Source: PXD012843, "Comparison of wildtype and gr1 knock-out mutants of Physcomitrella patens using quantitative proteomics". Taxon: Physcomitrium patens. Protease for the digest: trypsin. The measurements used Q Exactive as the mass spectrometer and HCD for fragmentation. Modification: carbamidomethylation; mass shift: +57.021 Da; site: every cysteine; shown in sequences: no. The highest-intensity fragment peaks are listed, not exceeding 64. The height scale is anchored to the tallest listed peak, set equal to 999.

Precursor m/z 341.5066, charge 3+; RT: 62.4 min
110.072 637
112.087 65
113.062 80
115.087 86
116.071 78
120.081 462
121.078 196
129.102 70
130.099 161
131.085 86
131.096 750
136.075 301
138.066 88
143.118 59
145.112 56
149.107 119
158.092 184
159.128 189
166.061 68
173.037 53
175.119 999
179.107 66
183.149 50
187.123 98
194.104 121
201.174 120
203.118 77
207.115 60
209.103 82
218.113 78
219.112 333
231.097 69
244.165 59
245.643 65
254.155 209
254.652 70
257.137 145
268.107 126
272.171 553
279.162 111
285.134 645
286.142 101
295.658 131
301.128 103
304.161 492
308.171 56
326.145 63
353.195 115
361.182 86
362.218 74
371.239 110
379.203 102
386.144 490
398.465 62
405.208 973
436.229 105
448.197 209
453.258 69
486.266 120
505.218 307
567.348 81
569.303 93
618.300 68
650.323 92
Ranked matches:
#1 FHYGITER: 0.99
Mods: none | Monoisotopic mass: 1021.4981 Da | Precursor error: -0.2 ppm | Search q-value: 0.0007 | Protein match: Small ribosomal subunit protein uS4c (rps4, Q6YXP3) | Protein positions: 56-63 | Species: Physcomitrium patens | Neutral mass: 1021.498 Da | Order not shown by the fragments: F1-H2
Ion assignments:
110.072 637 imm H
112.087 65 imm R-NH3
113.062 80 unknown
115.087 86 unknown
116.071 78 unknown
120.081 462 imm F
121.078 196 unknown
129.102 70 unknown
130.099 161 unknown
131.085 86 unknown
131.096 750 unknown
136.075 301 imm Y
138.066 88 unknown
143.118 59 unknown
145.112 56 unknown
149.107 119 unknown
158.092 184 y1-NH3
159.128 189 unknown
166.061 68 unknown
173.037 53 unknown
175.119 999 y1
179.107 66 unknown
183.149 50 unknown
187.123 98 unknown
194.104 121 y3-H2O++
201.174 120 unknown
203.118 77 unknown
207.115 60 unknown
209.103 82 unknown
218.113 78 unknown
219.112 333 unknown
231.097 69 internal TE
244.165 59 unknown
245.643 65 unknown
254.155 209 unknown
254.652 70 unknown
257.137 145 a2
268.107 126 unknown
272.171 553 unknown
279.162 111 unknown
285.134 645 b2
286.142 101 unknown
295.658 131 unknown
301.128 103 internal HY
304.161 492 y2
308.171 56 unknown
326.145 63 unknown
353.195 115 unknown
361.182 86 y6-NH3++
362.218 74 unknown
371.239 110 unknown
379.203 102 unknown
386.144 490 unknown
398.465 62 unknown
405.208 973 y3
436.229 105 unknown
448.197 209 b3
453.258 69 unknown
486.266 120 unknown
505.218 307 b4
567.348 81 unknown
569.303 93 unknown
618.300 68 b5
650.323 92 unknown